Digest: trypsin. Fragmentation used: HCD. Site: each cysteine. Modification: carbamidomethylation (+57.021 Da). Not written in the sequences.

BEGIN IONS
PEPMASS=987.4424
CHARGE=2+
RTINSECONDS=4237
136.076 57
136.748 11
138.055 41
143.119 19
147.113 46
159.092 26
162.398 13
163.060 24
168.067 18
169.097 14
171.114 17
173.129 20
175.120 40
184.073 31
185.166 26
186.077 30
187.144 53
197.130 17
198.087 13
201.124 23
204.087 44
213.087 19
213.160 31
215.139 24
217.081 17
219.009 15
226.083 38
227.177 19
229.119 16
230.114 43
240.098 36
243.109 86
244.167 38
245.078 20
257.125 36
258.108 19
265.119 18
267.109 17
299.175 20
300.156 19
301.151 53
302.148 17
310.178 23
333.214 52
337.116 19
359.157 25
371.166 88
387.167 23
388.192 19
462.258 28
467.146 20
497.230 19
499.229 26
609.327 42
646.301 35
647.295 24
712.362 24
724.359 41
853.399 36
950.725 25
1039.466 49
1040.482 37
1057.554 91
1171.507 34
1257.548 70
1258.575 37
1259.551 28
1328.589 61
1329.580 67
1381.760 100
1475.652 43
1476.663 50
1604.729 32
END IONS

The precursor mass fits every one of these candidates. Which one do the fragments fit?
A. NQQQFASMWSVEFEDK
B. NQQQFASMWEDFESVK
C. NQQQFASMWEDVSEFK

Which one? B, NQQQFASMWEDFESVK. The counts of b and y ions that match are 10 for A, 14 for B and 12 for C.

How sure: 99%
Marked peaks: 147.113: y1, 333.214: y3, 462.258: y4, 609.327: y5, 724.359: y6, 853.399: y7, 1039.466: y8, 1257.548: y10, 1328.589: y11, 1475.652: y12, 243.109: b2, 371.166: b3, 499.229: b4, 646.301: b5, 226.083: b2-NH3, 159.092: imm(W), 1476.663: y12 isotope